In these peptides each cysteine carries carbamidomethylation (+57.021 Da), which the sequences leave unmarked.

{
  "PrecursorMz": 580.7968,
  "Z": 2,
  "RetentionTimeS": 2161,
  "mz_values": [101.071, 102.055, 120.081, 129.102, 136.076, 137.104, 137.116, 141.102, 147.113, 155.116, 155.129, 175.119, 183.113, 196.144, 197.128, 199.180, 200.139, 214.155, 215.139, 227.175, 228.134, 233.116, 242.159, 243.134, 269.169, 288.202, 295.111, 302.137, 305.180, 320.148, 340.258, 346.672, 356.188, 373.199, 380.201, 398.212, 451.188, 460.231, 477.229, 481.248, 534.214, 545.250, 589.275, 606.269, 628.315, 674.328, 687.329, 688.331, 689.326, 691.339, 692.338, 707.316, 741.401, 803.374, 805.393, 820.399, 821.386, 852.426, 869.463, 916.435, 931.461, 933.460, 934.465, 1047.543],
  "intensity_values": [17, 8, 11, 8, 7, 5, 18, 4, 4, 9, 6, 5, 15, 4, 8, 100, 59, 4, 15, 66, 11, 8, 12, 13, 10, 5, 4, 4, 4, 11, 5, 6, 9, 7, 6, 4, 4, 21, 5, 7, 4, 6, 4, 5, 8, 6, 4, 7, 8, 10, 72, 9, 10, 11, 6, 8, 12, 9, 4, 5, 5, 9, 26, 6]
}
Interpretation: NLQLFM[Oxidation]ENK[Label:13C(6)15N(2)]
Posterior probability: 80%
Observed mass: 1159.579 Da
Fragment assignments: 101.07 (immonium Q) | 102.06 (immonium E) | 120.08 (immonium F) | 137.12 (y1-H2O) | 155.13 (y1) | 200.14 (a2) | 228.13 (b2) | 269.17 (y2) | 356.19 (b3) | 380.20 (y3-H2O) | 398.21 (y3) | 481.25 (y4-CH4SO) | 545.25 (y4) | 628.32 (y5-CH4SO) | 741.40 (y6-CH4SO) | 805.39 (y6) | 869.46 (y7-CH4SO) | 916.44 (y7-NH3) | 933.46 (y7)

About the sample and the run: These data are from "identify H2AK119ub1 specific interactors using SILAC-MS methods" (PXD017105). Sample species: Homo sapiens. Recorded for this sample: strain: HEK293T; material: nuclear extract pull-down; extract: mononucleosome pull-down, in-gel digest; bait: H2AK119ub1 mononucleosome and unmodified H2A mononucleosome mixed. The peptides come from proteins digested with trypsin. Peptides were fragmented with HCD and the spectra were recorded on Q Exactive.